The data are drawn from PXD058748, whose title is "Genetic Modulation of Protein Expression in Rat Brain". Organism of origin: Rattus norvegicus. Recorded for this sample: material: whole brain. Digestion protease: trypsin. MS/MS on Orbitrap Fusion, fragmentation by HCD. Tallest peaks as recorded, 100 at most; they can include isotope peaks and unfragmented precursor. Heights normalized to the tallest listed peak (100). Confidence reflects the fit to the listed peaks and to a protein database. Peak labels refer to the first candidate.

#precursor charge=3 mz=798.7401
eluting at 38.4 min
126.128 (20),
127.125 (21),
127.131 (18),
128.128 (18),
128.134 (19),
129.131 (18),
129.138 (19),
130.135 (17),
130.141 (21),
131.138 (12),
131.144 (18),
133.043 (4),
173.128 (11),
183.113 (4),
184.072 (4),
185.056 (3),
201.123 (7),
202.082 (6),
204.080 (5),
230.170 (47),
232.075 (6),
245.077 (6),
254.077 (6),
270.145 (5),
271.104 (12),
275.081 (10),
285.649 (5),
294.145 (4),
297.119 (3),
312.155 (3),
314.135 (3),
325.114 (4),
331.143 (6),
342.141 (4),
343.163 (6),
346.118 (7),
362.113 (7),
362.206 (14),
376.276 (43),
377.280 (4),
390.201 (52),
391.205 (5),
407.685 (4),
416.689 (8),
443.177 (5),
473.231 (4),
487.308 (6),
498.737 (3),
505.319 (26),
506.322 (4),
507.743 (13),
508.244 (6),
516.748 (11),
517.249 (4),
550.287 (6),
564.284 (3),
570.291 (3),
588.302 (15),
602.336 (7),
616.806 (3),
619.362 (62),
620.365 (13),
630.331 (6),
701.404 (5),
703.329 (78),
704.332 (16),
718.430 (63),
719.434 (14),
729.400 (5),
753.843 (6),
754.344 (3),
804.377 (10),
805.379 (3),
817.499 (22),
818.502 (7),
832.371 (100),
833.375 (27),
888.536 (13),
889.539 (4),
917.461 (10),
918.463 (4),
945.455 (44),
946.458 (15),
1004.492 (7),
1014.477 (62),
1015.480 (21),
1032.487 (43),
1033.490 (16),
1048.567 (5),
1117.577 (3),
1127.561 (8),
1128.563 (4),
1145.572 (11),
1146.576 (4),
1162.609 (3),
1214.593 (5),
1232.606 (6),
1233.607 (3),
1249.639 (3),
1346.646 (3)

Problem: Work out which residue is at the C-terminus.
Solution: Lysine, symbol K.

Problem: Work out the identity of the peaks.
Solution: 126.128 reporter | 127.125 reporter | 127.131 reporter | 128.128 reporter | 128.134 reporter | 129.131 reporter | 129.138 reporter | 130.135 reporter | 130.141 reporter | 131.138 reporter | 131.144 reporter | 133.043 Imm-C(cam) | 173.128 internal-LS-CO | 183.113 internal-LS-H2O | 184.072 internal-SN-H2O | 201.123 internal-LS | 202.082 internal-SN | 204.080 internal-C[Carbamidomethyl]A-CO | 230.170 intact tag | 232.075 internal-C[Carbamidomethyl]A | 245.077 internal-DE | 275.081 internal-NC[Carbamidomethyl] | 314.135 internal-PTD | 331.143 internal-C[Carbamidomethyl]AV | 343.163 internal-VNE | 346.118 internal-NC[Carbamidomethyl]A | 362.113 internal-SNC[Carbamidomethyl] | 362.206 a(1) | 376.276 y(1) | 377.280 y(1) isotope | 390.201 b(1) | 391.205 b(1) isotope | 443.177 internal-PTDE | 487.308 y(2)-H2O | 505.319 y(2) | 506.322 y(2) isotope | 570.291 b(3)-H2O | 588.302 b(3) | 602.336 y(3)-NH3 | 616.806 y(9)-NH3++ | 619.362 y(3) | 620.365 y(3) isotope | 701.404 y(4)-NH3 | 703.329 b(4) | 704.332 b(4) isotope | 718.430 y(4) | 719.434 y(4) isotope | 804.377 a(5) | 805.379 a(5) isotope | 817.499 y(5) | 818.502 y(5) isotope | 832.371 b(5) | 833.375 b(5) isotope | 888.536 y(6) | 889.539 y(6) isotope | 917.461 a(6) | 918.463 a(6) isotope | 945.455 b(6) | 946.458 b(6) isotope | 1004.492 a(7) | 1014.477 b(7)-H2O | 1015.480 b(7)-H2O isotope | 1032.487 b(7) | 1033.490 b(7) isotope | 1048.567 y(7) | 1117.577 a(8) | 1127.561 b(8)-H2O | 1128.563 b(8)-H2O isotope | 1145.572 b(8) | 1146.576 b(8) isotope | 1162.609 y(8) | 1214.593 b(9)-H2O | 1232.606 b(9) | 1233.607 b(9) isotope | 1249.639 y(9) | 1346.646 b(10)

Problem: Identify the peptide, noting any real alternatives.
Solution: [TMT6plex]-C[Carbamidomethyl]PTDELSLSNC[Carbamidomethyl]AVVNEK[TMT6plex]
Match probability: 99%

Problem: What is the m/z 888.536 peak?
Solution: The peak at m/z 888.536 comes from y(6), that is, the last 6 residues (AVVNEK), charge 1+.

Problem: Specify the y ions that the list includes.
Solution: y1, y2, y3, y4, y5, y6, y7, y8 and y9.